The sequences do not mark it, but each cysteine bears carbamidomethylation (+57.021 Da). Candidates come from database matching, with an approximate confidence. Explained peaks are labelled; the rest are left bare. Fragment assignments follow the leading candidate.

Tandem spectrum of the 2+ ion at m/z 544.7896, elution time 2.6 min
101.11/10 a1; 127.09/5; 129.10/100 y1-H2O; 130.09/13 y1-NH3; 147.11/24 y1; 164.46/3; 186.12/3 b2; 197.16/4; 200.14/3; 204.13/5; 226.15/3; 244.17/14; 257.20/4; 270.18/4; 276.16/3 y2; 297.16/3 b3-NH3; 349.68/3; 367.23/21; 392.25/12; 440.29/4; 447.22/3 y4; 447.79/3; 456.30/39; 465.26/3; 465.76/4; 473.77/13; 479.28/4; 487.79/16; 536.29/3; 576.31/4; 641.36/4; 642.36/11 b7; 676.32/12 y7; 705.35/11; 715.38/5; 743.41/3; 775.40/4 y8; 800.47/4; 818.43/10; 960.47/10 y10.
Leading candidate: KGQVGATGNEK - 99%
PTMs: none | Precursor error: +2.3 ppm | Explained intensity: 48% | Protein's organism: Mus musculus | Order not shown by the fragments: G5-T7, G8-N9

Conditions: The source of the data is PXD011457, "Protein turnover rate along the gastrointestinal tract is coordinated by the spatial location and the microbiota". Species sampled: Mus musculus. Recorded for this sample: fraction: SAX fraction pH 11. Proteolysis: trypsin. Fragmented using HCD.